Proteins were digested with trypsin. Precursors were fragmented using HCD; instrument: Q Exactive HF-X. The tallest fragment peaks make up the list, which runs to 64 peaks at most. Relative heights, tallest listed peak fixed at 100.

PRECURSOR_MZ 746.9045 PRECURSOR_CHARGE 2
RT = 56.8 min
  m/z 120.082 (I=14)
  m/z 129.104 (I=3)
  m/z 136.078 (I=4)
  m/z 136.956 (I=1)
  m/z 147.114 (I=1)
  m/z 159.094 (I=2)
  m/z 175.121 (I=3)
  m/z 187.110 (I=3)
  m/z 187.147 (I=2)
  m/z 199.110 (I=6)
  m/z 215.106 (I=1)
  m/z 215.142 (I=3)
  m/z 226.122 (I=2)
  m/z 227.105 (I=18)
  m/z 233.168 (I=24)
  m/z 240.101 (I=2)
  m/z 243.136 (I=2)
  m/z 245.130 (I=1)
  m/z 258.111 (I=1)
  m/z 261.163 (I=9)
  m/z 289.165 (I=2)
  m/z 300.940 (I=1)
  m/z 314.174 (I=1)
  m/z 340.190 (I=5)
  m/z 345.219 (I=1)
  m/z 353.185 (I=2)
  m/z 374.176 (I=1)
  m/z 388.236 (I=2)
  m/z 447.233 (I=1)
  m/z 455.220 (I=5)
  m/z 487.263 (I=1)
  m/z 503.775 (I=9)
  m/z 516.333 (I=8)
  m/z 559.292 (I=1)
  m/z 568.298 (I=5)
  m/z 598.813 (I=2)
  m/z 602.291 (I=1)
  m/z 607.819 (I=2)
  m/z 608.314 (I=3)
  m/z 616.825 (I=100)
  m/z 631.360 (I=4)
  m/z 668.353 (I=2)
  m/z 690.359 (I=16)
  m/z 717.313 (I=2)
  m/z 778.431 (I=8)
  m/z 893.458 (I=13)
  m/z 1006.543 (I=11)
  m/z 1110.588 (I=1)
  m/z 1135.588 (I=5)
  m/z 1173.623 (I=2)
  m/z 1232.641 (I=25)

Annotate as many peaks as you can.
y(1) +R at 175.12 | y(2) +N at 289.17 | y(3) +V at 388.24 | y(4) +K at 516.33 | y(5) +D at 631.36 | y(6) +F at 778.43 | y(7) +D at 893.46 | y(7)²⁺ at 447.23 | y(8) +I at 1006.54 | y(8)²⁺ at 503.78 | y(9) +E at 1135.59 | y(9)²⁺ at 568.30 | y(10) +P at 1232.64 | y(10)²⁺ at 616.83 | y(11)²⁺ +F at 690.36 | b(2) +IF at 261.16 | b(4) +PE at 487.26 | y(9)-H2O²⁺ at 559.29 | y(10)-H2O²⁺ at 607.82 | y(10)-NH3²⁺ at 608.31 | a(2) at 233.17 | int(PE-CO) at 199.11 | int(EI-CO) at 215.14 | int(PE) at 227.11 | int(EI) at 243.14 | int(FP) at 245.13 | int(PEI) at 340.19 | int(FPE) at 374.18 | int(PEID) at 455.22 | int(PEIDF) at 602.29 | int(PEIDFD) at 717.31 | immonium F at 120.08

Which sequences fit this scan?
IFPEIDFDKVNR (confidence 0.99)